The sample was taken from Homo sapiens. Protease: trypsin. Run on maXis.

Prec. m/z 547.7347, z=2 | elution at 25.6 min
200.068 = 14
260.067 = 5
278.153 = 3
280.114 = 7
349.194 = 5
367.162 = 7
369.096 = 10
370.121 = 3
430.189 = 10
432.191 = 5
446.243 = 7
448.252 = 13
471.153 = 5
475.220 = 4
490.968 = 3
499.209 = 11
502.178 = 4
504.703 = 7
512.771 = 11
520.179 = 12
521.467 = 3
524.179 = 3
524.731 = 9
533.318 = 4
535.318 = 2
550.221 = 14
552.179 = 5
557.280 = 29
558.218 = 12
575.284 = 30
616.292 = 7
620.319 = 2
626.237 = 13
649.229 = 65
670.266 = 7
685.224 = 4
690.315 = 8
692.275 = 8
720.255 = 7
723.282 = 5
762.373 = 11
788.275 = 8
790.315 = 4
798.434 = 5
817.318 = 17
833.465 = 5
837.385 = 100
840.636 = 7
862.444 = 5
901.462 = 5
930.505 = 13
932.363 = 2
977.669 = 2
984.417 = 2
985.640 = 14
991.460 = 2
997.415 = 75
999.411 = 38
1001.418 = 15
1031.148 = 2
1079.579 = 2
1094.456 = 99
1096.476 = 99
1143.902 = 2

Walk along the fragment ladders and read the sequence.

The precursor, m/z 547.7347 with charge state 2+, has neutral mass 1093.455 Da.

y series, read from the C-terminus, beginning at water plus a proton (19.018):
y2 278.153: +259.135 = possibly K + M (order not shown)
y3 349.194: +71.041 = A
y4 446.243: +97.049 = P
y5 575.284: +129.041 = E
y6 690.315: +115.031 = D
y7 837.385: +147.070 = F
y8 997.415: +160.030 = C(+57.02)
Last y ion to whole peptide (MH+): 97.05 = P

b series, reading in from the N-terminus, initial value a proton (1.007):
b? 520.179: +519.172 = an open gap
b? 649.229: +129.050 = E
b? 817.318: +168.089 = possibly A + P (order not shown)
Difference between MH+ less water and the last b ion: 259.13 = possibly K + M (order not shown)

The steps fix PC[Carbamidomethyl]FDEPA{259.135}, where a mass stands for residues that they leave open.

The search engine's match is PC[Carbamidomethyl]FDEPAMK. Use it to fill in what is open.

MK accounts for the 259.135 gap (calc. 259.135).
Its calculated mass is 1093.457 Da, and the precursor gives 1093.455.

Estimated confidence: secure, 99%
Peak annotations: y2 278.153, y3 349.194, y4 446.243, y8^2 499.209, b4-H2O 502.178, b4 520.179, int(C[Carbamidomethyl]FDE) 552.179, y5-H2O 557.280, y5 575.284, b5 649.229, y6 690.315, b7 817.318, y7 837.385, y8 997.415